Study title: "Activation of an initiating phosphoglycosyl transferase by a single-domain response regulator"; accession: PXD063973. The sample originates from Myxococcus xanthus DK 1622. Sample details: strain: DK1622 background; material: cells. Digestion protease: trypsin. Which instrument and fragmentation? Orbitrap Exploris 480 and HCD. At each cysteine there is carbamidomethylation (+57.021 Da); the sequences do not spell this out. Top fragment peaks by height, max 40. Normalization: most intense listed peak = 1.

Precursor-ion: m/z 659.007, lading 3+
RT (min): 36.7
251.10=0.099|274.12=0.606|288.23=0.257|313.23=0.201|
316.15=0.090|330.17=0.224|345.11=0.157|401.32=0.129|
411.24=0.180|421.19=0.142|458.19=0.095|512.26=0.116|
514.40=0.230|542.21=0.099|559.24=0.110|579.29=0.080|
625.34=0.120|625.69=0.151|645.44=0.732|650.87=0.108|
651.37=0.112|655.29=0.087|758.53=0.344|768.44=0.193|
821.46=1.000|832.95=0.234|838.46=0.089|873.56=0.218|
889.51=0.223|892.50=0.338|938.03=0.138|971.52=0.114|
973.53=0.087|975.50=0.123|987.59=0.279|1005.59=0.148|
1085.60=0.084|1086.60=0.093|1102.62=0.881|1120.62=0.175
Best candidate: SWFAYSLDLAPVIAHER
Match confidence: confident, 99%
Calculated monoisotopic mass: 1973.9999 Da | Intensity explained: 48% | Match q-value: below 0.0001 | Source protein: Gamma-glutamylcyclotransferase (MXAN_5694, Q1D0J1) | Position in protein: 29-45 | Organism: Myxococcus xanthus | Order taken from the database: S1-W2, A4-Y5, S6-L7, P11-V12, A14-R17
Peaks accounted for: y7 = 821.46, y10-H2O = 1102.62, b2 = 274.12, y8 = 892.50, y9-H2O = 987.59, y7++ = 411.24, y10 = 1120.62, y9 = 1005.59, b3 = 421.19, y5 = 625.34, y4 = 512.26, int YS = 251.10, int SLD = 316.15, b5 = 655.29